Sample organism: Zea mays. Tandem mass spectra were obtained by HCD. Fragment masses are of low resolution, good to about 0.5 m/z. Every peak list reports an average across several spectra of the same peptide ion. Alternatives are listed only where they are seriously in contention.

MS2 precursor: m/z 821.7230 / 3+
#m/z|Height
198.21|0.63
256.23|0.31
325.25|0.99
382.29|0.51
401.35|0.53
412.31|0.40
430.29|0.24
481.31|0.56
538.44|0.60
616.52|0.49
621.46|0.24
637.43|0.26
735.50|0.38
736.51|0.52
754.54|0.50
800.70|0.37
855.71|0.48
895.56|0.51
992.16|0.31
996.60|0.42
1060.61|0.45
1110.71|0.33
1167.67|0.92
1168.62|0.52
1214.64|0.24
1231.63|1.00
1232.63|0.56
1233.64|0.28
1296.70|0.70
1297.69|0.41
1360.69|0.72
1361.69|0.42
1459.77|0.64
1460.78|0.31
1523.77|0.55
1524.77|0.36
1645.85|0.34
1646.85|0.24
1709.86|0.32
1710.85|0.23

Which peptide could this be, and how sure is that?
  PQVGVSSVWYEGNTC[+57.0215]NM[+15.9949]HLLR, very high

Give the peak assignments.
y3 = 401.35, y4 = 538.44, y8 = 1060.61, y10 = 1231.63, y10 2+ = 616.52, y11 = 1360.69, y12 = 1523.77, y13 = 1709.86, y13 2+ = 855.71, y16 2+ = 992.16, b3 = 325.25, b4 = 382.29, b5 = 481.31, b8 = 754.54, b7-H2O = 637.43, b8-H2O = 736.51, a2 = 198.21, b11-H2O or y10-NH3 = 1214.64, y11 13C = 1361.69, y12 13C = 1524.77, y13 13C = 1710.85